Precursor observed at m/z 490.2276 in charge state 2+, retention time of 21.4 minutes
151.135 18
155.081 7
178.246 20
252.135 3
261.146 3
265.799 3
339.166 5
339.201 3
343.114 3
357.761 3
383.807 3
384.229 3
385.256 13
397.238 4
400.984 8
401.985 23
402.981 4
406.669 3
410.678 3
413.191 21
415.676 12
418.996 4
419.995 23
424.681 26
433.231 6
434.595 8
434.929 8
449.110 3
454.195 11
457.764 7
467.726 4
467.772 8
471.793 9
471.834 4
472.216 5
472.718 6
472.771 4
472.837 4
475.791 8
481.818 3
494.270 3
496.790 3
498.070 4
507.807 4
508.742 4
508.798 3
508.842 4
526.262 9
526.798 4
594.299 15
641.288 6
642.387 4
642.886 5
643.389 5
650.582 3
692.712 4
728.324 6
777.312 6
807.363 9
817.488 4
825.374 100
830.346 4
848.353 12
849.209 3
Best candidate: GPPSDGHEAL
Estimated confidence: 99%
Elemental formula: C41H62N12O16
Backbone bonds with an ion: 6 of 9
Protein's organism: Homo sapiens
Stretches of unproven order: G1-P2, G6-E8
Annotated peaks: 526.26 = y5 | 641.29 = y6 | 728.32 = y7 | 825.37 = y8 | 413.19 = y8^2 | 155.08 = b2 | 252.14 = b3 | 339.17 = b4 | 454.20 = b5 | 777.31 = b8 | 848.35 = b9 | 424.68 = b9^2 | 807.36 = y8-H2O | 830.35 = b9-H2O | 415.68 = b9-H2O^2

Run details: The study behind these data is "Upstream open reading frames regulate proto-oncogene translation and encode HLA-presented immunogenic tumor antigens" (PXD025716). Source species: Homo sapiens. Sample details: material: CD34-enriched hematopoietic progenitor cells from mobilized blood; clinical group: benign (no hematological malignancy); extract: HLA class I peptides (W6/32 immunoaffinity); method: nano-LC-MS/MS, Orbitrap Fusion Lumos, CID, positive. These are peptides measured without any protease digest. Method used for fragmentation: CID.